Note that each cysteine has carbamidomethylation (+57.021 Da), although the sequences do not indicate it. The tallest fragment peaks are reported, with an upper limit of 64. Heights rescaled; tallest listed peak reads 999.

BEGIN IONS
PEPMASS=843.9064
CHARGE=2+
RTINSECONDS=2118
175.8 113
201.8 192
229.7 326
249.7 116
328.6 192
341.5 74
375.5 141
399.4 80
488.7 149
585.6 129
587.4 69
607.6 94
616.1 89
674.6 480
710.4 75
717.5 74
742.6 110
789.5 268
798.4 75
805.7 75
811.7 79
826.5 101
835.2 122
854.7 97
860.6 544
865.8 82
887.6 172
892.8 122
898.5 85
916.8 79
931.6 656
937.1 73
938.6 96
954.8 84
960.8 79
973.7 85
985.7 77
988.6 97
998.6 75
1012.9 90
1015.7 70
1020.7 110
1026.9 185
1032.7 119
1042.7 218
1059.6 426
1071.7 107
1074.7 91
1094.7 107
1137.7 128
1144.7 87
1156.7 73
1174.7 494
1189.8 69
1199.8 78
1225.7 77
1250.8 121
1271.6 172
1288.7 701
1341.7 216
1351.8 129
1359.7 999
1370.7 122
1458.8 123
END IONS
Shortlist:
* DLVANDQAADWLAER (0.99)
Formula: C72H111N21O26
Calculated monoisotopic mass: 1685.8009 Da
Precursor mass error: -1.6 ppm
Bond coverage: 11 of 14
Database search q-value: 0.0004
Interpreted peaks:
y12 1359.7
y11 1288.7
y8 931.6
y7 860.6
y10 1174.7
y5 674.6
y9 1059.6
y6 789.5
y9-17 1042.7
y12-18 1341.7
b3 328.6
y11-17 1271.6
y3 375.5
y13 1458.8
precursor-18^2+ 835.2
b9 898.5
b4 399.4
b11 1199.8
a10 985.7
y10-18 1156.7

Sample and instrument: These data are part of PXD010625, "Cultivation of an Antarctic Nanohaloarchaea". Recorded for this sample: run type: fraction series; organism: Candidatus Nanohaloarchaeum antarcticus with Halorubrum lacusprofundi (enrichment co-culture); material: cells (whole cell protein extract); extract: SDS-PAGE gel slice, in-gel trypsin digest; fraction: gel slice below 52 kDa. Peptides were produced with trypsin as the protease. MS instrument: Orbitrap Fusion Lumos. Fragment masses are of low resolution, good to about 0.5 m/z.